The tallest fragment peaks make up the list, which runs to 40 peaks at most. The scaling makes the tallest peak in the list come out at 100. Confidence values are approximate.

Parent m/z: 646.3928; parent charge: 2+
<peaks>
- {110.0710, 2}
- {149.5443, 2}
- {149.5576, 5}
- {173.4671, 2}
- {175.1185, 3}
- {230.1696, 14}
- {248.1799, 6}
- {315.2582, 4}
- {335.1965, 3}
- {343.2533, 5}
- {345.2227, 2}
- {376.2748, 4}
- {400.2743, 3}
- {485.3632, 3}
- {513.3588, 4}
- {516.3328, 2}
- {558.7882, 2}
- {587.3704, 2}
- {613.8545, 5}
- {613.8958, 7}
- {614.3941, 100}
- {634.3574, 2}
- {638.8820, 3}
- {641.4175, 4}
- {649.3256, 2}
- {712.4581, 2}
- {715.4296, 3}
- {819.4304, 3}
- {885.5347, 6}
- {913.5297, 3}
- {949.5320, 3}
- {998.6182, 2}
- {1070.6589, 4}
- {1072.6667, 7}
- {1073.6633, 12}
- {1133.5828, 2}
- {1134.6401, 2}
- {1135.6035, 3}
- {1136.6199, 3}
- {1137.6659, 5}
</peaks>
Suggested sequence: (tmt)-IGIQAGM(ox)K(tmt)
Posterior probability: 0.90
Intensity explained: 63% | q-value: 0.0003 | Source protein: Sterol 24-C-methyltransferase (CTHT_0006340, G0RYD9) | Protein positions: 127-134 | Measured neutral mass: 1290.771 Da | Order not shown by the fragments: G6-M7
Peak annotations: 230.1696 intact tag; 315.2582 a1+; 343.2533 b1+; 376.2748 y1+; 400.2743 b2+; 485.3632 a3+; 513.3588 b3+; 516.3328 y3-CH4SO+; 587.3704 y4-CH4SO+; 614.3941 prec-CH4SO++; 641.4175 b4+; 712.4581 b5+; 715.4296 y5-CH4SO+; 885.5347 y7-CH4SO+; 949.5320 y7+

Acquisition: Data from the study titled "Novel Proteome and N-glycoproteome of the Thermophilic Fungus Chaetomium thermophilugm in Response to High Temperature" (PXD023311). Taxon: Thermochaetoides thermophila. The sample: strain: CGMCC 3.17990; material: mycelium; medium: CCM medium; time: 3 days growth; temperature: 30, 50 and 55 °C mixed in one TMT set; fraction: 6. Proteins were subjected to digestion with trypsin. Which instrument and fragmentation? Q Exactive Plus and HCD.